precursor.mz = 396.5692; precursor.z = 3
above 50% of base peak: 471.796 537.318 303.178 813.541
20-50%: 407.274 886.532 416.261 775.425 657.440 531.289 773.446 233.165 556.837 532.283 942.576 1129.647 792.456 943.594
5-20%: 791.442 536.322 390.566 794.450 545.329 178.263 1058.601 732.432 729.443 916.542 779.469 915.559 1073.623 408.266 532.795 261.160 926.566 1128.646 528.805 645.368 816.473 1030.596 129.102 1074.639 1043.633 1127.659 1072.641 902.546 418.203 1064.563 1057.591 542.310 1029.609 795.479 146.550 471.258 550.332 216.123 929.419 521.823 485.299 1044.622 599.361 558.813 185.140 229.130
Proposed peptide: ERIKIREMI (firm)
Mods: none
Monoisotopic mass: 1186.6856 Da
Intensity explained: 49%
Backbone bonds with an ion: 7 of 8
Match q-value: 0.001
Source protein: Glucose-induced degradation protein 8 homolog (GID8, Q9NWU2)
Organism: Homo sapiens
Neutral mass: 1186.686 Da
Order not shown by the fragments: K4-I5
Marked peaks:
mz,ion
471.796,c7^2
537.318,c8^2
303.178,c2
813.541,c6
407.274,c6^2
886.532,z7
416.261,c3
657.440,c5
773.446,z6
942.576,c7
390.566,prec-H2O^3
1073.623,c8
528.805,b8^2
1043.633,z8+H
902.546,y7
521.823,z8^2

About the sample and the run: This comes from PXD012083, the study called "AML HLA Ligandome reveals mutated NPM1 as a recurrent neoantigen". The sample was sourced from Homo sapiens. Experimental condition: clinical group: acute myeloid leukemia; extract: HLA-bound peptides (immunoprecipitation). No digest: the peptides were measured without adding a protease. The peptide ions were fragmented by EThcD.